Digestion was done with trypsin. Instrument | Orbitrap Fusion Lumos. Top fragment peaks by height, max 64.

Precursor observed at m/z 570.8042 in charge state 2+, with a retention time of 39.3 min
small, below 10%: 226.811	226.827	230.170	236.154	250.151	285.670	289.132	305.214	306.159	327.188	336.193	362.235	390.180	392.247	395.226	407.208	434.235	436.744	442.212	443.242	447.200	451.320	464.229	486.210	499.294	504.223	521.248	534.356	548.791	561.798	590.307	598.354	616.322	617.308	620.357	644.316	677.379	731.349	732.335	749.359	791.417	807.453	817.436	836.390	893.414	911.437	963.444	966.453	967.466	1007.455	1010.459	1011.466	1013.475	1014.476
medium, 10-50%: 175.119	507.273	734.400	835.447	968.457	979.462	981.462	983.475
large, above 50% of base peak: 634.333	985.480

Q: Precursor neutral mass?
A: 1139.594 Da, found by subtracting 1.00728 from the m/z and multiplying the difference by 2.

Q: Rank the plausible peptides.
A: [TMTpro]-SDLGGTMR (prob. 99%)

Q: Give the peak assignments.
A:
| m/z | ion |
|---|---|
| 175.12 | y1 |
| 289.13 | y2-NH3 |
| 305.21 | cleaved tag |
| 306.16 | y2 |
| 390.18 | y3-NH3 |
| 392.25 | b1 |
| 407.21 | y3 |
| 447.20 | y4-NH3 |
| 464.23 | y4 |
| 504.22 | y5-NH3 |
| 507.27 | b2 |
| 521.25 | y5 |
| 561.80 | parent-H2O++ |
| 616.32 | y6-H2O |
| 617.31 | y6-NH3 |
| 620.36 | b3 |
| 634.33 | y6 |
| 677.38 | b4 |
| 731.35 | y7-H2O |
| 732.34 | y7-NH3 |
| 734.40 | b5 |
| 749.36 | y7 |
| 807.45 | a6 |
| 817.44 | b6-H2O |
| 835.45 | b6 |

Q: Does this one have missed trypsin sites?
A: There are none.

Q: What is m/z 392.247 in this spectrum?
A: That's b1 at m/z 392.247, in other words the first residue (S), charge 1+.